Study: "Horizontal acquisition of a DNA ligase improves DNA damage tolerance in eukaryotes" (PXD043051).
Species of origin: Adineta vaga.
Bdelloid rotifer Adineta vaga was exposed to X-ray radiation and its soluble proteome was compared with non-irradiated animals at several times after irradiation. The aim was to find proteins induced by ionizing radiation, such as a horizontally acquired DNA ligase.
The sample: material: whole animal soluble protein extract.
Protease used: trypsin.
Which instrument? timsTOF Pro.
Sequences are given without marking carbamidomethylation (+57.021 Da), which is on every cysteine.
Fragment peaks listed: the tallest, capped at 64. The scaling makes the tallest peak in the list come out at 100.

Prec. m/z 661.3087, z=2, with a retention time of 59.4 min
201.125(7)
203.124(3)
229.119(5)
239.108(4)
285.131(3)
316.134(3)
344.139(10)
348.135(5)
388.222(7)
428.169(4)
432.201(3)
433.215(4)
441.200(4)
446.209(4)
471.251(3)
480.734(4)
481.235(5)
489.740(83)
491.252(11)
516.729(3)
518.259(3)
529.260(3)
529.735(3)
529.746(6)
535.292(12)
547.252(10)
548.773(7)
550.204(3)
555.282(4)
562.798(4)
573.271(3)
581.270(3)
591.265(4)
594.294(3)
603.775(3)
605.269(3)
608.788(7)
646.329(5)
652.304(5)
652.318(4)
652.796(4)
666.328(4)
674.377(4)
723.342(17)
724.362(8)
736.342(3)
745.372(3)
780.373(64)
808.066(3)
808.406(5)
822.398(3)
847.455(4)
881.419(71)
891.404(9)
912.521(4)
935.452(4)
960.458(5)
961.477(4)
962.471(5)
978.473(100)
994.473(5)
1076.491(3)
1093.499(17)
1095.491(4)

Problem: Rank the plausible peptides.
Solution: DLDPTGGMFSGPK (0.99)

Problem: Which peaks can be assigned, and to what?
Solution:
a2: 201.125
b2: 229.119
y4: 388.222
b4: 441.200
y10-H2O²⁺: 480.734
y10²⁺: 489.740
y5-NH3: 518.259
y5: 535.292
y11²⁺: 547.252
internal-PTGGMF: 591.265
precursor-H2O²⁺: 652.304
precursor-NH3²⁺: 652.796
y6: 666.328
y7: 723.342
y8: 780.373
y9: 881.419
y10-H2O: 960.458
y10: 978.473
y11: 1093.499

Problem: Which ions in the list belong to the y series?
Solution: y4, y5, y6, y7, y8, y9, y10 and y11.